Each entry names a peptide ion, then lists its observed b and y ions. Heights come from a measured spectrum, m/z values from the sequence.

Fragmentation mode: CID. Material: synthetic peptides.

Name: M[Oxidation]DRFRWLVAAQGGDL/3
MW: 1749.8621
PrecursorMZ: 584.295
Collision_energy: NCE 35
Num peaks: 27
210.09 1 b(3)++
247.13 2 y(2)+
263.07 1 b(2)+
304.15 1 y(3)+
361.17 4 y(4)+
419.17 1 b(3)+
489.23 3 y(5)+
511.26 4 b(7)++
560.27 3 y(6)+
560.79 13 b(8)++
566.24 14 b(4)+
593.32 1 y(11)++
596.31 3 b(9)++
631.30 3 y(7)+
631.83 12 b(10)++
695.86 15 b(11)++
722.34 1 b(5)+
724.37 6 b(12)++
730.37 1 y(8)+
744.91 1 y(13)++
752.88 19 b(13)++
802.42 3 y(14)++
810.39 100 b(14)++
843.46 1 y(9)+
908.42 1 b(6)+
1021.50 1 b(7)+
1029.54 1 y(10)+

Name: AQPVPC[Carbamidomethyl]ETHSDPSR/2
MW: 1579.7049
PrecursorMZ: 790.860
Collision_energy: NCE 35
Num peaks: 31
262.15 1 y(2)+
297.16 1 b(3)+
359.20 16 y(3)+
396.22 6 b(4)+
400.19 1 y(7)++
474.23 1 y(4)+
493.28 1 b(5)+
544.72 1 y(9)++
554.25 1 b(10)++
561.26 2 y(5)+
593.25 33 y(10)++
642.79 1 y(11)++
653.31 1 b(6)+
660.29 1 b(12)++
691.31 100 y(12)++
698.32 2 y(6)+
703.80 1 b(13)++
755.34 1 y(13)++
782.35 4 b(7)+
799.37 1 y(7)+
883.40 1 b(8)+
928.41 1 y(8)+
1020.46 1 b(9)+
1088.44 1 y(9)+
1107.49 1 b(10)+
1185.50 49 y(10)+
1222.52 13 b(11)+
1284.56 1 y(11)+
1319.57 1 b(12)+
1381.62 12 y(12)+
1406.60 1 b(13)+

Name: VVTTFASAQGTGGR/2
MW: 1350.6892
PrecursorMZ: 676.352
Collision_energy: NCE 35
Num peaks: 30
199.14 2 b(2)+
232.14 5 y(2)+
289.16 21 y(3)+
300.19 4 b(3)+
323.67 1 y(7)++
367.18 1 y(8)++
390.21 15 y(4)+
401.24 4 b(4)+
447.23 63 y(5)+
476.24 4 y(10)++
526.76 3 y(11)++
548.31 24 b(5)+
575.29 46 y(6)+
577.28 43 y(12)++
619.34 26 b(6)+
626.82 2 y(13)++
646.33 35 y(7)+
706.38 7 b(7)+
733.36 76 y(8)+
777.41 17 b(8)+
804.40 100 y(9)+
905.47 31 b(9)+
951.46 30 y(10)+
962.49 11 b(10)+
1052.51 13 y(11)+
1063.54 15 b(11)+
1120.56 5 b(12)+
1153.56 20 y(12)+
1177.58 3 b(13)+
1252.63 1 y(13)+

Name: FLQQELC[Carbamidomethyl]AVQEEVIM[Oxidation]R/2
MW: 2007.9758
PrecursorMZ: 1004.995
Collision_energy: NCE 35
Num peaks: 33
322.15 7 y(2)+
389.22 3 b(3)+
435.24 24 y(3)+
510.26 1 y(8)++
517.28 4 b(4)+
534.31 16 y(4)+
625.80 1 y(10)++
646.32 11 b(5)+
663.35 21 y(5)+
682.34 3 y(11)++
746.86 4 y(12)++
759.40 18 b(6)+
792.39 36 y(6)+
810.89 7 y(13)++
874.92 16 y(14)++
919.43 17 b(7)+
920.45 100 y(7)+
931.46 2 y(15)++
990.47 18 b(8)+
1019.52 36 y(8)+
1089.54 61 b(9)+
1090.56 60 y(9)+
1217.60 17 b(10)+
1250.59 79 y(10)+
1346.64 19 b(11)+
1363.67 41 y(11)+
1475.68 19 b(12)+
1492.71 16 y(12)+
1574.75 31 b(13)+
1620.77 12 y(13)+
1687.84 15 b(14)+
1748.83 1 y(14)+
1834.87 7 b(15)+

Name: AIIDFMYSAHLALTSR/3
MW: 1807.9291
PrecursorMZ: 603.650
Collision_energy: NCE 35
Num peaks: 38
175.12 1 y(1)+
182.10 1 y(3)++
185.13 2 b(2)+
262.15 1 y(2)+
274.16 1 y(5)++
298.21 1 b(3)+
363.20 1 y(3)+
399.24 4 y(7)++
413.24 1 b(4)+
434.75 2 y(8)++
476.28 1 y(4)+
478.27 6 y(9)++
547.32 1 y(5)+
559.80 9 y(10)++
560.31 9 b(5)+
575.27 2 b(10)++
625.32 8 y(11)++
631.82 1 b(11)++
660.40 1 y(6)+
667.33 2 b(12)++
691.35 2 b(6)+
698.86 13 y(12)++
723.88 1 b(13)++
756.37 32 y(13)++
774.40 1 b(14)++
797.46 1 y(7)+
812.91 100 y(14)++
817.92 1 b(15)++
854.41 1 b(7)+
868.50 1 y(8)+
869.45 1 y(15)++
941.44 1 b(8)+
955.53 1 y(9)+
1012.48 1 b(9)+
1118.60 1 y(10)+
1149.54 1 b(10)+
1262.62 1 b(11)+
1333.66 1 b(12)+

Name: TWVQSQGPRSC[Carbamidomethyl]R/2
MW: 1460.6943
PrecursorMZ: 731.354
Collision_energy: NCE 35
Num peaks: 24
288.13 100 b(2)+
335.15 12 y(2)+
387.20 29 b(3)+
422.18 54 y(3)+
430.71 3 y(7)++
474.23 12 y(8)++
515.26 6 b(4)+
538.26 70 y(9)++
564.28 3 b(10)++
578.28 5 y(4)+
587.79 48 y(10)++
602.29 10 b(5)+
644.30 7 b(11)++
675.34 23 y(5)+
680.83 27 y(11)++
787.37 3 b(7)+
860.42 6 y(7)+
884.43 5 b(8)+
947.45 11 y(8)+
1040.53 45 b(9)+
1075.51 10 y(9)+
1127.56 7 b(10)+
1174.57 3 y(10)+
1287.59 42 b(11)+

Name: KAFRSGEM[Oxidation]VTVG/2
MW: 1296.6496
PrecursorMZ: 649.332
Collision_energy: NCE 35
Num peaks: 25
200.14 1 b(2)+
276.16 3 y(3)+
324.18 1 b(6)++
347.21 1 b(3)+
375.22 2 y(4)+
388.71 1 b(7)++
462.22 12 b(8)++
476.23 1 y(9)++
503.31 14 b(4)+
511.76 44 b(9)++
522.26 2 y(5)+
549.77 3 y(10)++
562.28 81 b(10)++
585.28 3 y(11)++
590.34 9 b(5)+
611.82 100 b(11)++
708.32 1 y(7)+
776.40 7 b(7)+
795.36 2 y(8)+
923.44 7 b(8)+
951.46 2 y(9)+
1022.51 18 b(9)+
1098.52 4 y(10)+
1123.56 3 b(10)+
1169.56 9 y(11)+

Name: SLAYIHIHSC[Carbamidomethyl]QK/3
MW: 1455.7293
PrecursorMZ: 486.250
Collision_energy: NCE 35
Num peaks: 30
138.09 1 y(2)++
147.11 1 y(1)+
201.12 66 b(2)+
218.10 1 y(3)++
261.62 1 y(4)++
272.16 18 b(3)+
275.17 1 y(2)+
330.15 2 y(5)++
343.19 1 b(6)++
386.69 6 y(6)++
399.73 2 b(7)++
435.20 7 y(3)+
435.22 7 b(4)+
455.22 20 y(7)++
468.26 13 b(8)++
511.76 42 y(8)++
511.77 42 b(9)++
522.23 8 y(4)+
548.31 18 b(5)+
591.79 1 b(10)++
593.30 100 y(9)++
655.82 3 b(11)++
659.29 6 y(5)+
685.36 6 y(11)++
685.37 6 b(6)+
772.38 4 y(6)+
798.45 1 b(7)+
909.44 3 y(7)+
1022.52 1 y(8)+
1022.54 1 b(9)+

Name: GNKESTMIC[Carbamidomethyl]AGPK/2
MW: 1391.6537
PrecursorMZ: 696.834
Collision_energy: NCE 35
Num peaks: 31
244.17 4 y(2)+
300.17 8 b(3)+
301.19 10 y(3)+
309.15 2 b(6)++
323.17 1 y(6)++
372.22 9 y(4)+
388.69 1 y(7)++
429.21 30 b(4)+
431.21 2 b(8)++
439.22 1 y(8)++
511.23 4 b(9)++
516.24 10 b(5)+
532.25 43 y(5)+
547.25 3 y(10)++
575.26 2 b(11)++
611.30 64 y(11)++
617.29 9 b(6)+
623.78 12 b(12)++
645.34 33 y(6)+
668.32 16 y(12)++
748.33 11 b(7)+
776.38 32 y(7)+
861.41 17 b(8)+
877.43 29 y(8)+
964.46 100 y(9)+
1021.44 7 b(9)+
1092.48 6 b(10)+
1093.50 80 y(10)+
1149.50 6 b(11)+
1221.60 2 y(11)+
1246.56 2 b(12)+

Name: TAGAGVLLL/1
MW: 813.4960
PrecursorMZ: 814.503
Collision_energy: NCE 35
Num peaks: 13
230.11 1 b(3)+
245.19 2 y(2)+
301.15 1 b(4)+
358.17 10 b(5)+
358.27 10 y(3)+
457.24 20 b(6)+
457.34 20 y(4)+
514.36 9 y(5)+
570.32 21 b(7)+
585.40 8 y(6)+
642.42 16 y(7)+
683.41 100 b(8)+
713.46 3 y(8)+

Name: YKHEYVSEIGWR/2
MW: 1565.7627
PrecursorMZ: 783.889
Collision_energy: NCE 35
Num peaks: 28
292.17 7 b(2)+
361.20 2 y(2)+
374.19 1 y(6)++
418.22 7 y(3)+
429.22 2 b(3)+
454.22 1 b(7)++
505.26 1 y(8)++
531.30 10 y(4)+
558.27 6 b(4)+
575.28 1 b(9)++
603.79 1 b(10)++
638.31 100 y(10)++
660.35 4 y(5)+
696.83 2 b(11)++
702.36 9 y(11)++
721.33 7 b(5)+
747.38 20 y(6)+
820.40 9 b(6)+
846.45 14 y(7)+
907.43 3 b(7)+
1009.51 29 y(8)+
1036.47 6 b(8)+
1138.55 26 y(9)+
1149.56 5 b(9)+
1206.58 2 b(10)+
1275.61 27 y(10)+
1392.66 2 b(11)+
1403.71 1 y(11)+

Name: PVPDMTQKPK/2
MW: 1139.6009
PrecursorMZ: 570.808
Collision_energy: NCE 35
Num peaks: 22
197.13 6 b(2)+
244.17 1 y(2)+
294.18 1 b(3)+
301.19 1 y(5)++
366.71 1 y(6)++
372.26 1 y(3)+
409.21 1 b(4)+
424.22 1 y(7)++
449.23 2 b(8)++
472.75 100 y(8)++
500.32 1 y(4)+
522.28 3 y(9)++
540.25 2 b(5)+
601.37 1 y(5)+
641.30 1 b(6)+
732.41 3 y(6)+
769.35 1 b(7)+
847.43 1 y(7)+
897.45 2 b(8)+
944.49 37 y(8)+
994.50 1 b(9)+
1043.56 1 y(9)+